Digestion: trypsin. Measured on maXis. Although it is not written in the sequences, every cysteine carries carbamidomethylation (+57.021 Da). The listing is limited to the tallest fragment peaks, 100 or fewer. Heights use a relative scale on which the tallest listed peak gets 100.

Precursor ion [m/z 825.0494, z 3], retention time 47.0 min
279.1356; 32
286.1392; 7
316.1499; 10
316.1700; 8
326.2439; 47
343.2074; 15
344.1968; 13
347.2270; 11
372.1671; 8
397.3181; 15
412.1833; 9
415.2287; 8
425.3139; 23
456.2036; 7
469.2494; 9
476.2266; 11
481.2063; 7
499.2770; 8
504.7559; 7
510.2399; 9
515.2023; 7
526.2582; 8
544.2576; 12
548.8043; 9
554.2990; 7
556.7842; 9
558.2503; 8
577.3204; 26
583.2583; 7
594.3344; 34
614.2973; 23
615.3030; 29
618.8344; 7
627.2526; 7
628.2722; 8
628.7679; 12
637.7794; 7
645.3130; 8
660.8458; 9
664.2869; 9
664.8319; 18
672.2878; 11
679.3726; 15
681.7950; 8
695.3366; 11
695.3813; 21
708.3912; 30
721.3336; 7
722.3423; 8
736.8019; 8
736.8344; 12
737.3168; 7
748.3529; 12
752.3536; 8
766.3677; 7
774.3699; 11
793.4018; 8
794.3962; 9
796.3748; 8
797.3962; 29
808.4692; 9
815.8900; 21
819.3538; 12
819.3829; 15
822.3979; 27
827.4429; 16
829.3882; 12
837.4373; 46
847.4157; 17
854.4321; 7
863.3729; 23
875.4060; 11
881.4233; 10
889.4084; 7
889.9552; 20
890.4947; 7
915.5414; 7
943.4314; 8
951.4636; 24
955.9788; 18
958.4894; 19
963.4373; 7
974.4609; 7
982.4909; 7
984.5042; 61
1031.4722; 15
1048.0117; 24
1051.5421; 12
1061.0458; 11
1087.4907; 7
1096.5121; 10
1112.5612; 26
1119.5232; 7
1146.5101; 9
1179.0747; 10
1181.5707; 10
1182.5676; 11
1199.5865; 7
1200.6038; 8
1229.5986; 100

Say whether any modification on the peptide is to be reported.
No reportable modification.

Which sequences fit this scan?
FDEEKVDPANESQFEFDVVTK (99%)

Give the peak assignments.
984.5042  y8
837.4373  y7
708.3912  y6
1112.5612  y9
863.3729  b7
664.8319  y11^2+
819.3829  prec-NH3^3+
1031.4722  b9
748.3529  b6
628.7679  b11-H2O^2+
672.2878  b12-H2O^2+
1182.5676  y10-NH3
347.2270  y3
1181.5707  y10-H2O
412.1833  int(PANE)
556.7842  y9^2+
736.8019  b13-NH3^2+
637.7794  b11^2+
1199.5865  y10

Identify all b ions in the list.
b6, b7, b9 and b11.

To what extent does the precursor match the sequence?
-2.8 ppm, based on a calculated m/z of 825.0517.